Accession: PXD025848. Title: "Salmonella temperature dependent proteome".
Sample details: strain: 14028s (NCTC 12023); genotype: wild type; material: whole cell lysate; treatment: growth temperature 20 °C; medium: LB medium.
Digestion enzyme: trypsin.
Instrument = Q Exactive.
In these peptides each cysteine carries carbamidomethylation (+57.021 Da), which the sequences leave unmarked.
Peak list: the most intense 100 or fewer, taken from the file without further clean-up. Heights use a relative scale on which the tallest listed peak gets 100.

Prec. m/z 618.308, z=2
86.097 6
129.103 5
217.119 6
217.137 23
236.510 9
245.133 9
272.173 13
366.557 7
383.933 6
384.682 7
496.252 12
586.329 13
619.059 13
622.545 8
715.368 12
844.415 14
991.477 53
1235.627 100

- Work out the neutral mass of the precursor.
  The neutral mass is 1234.601 Da, from (m/z − 1.00728) × 2.

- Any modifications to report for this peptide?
  No modification to report.

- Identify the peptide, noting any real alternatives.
  MIFEEGKEPR (firm)

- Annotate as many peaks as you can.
  86.097 -> imm(L/I), 217.137 -> a2, 245.133 -> b2, 272.173 -> y2, 496.252 -> y8++, 586.329 -> y5, 715.368 -> y6, 844.415 -> y7, 991.477 -> y8

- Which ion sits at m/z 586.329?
  That peak, m/z 586.329, is y5: the last 5 residues (GKEPR), charge 1+.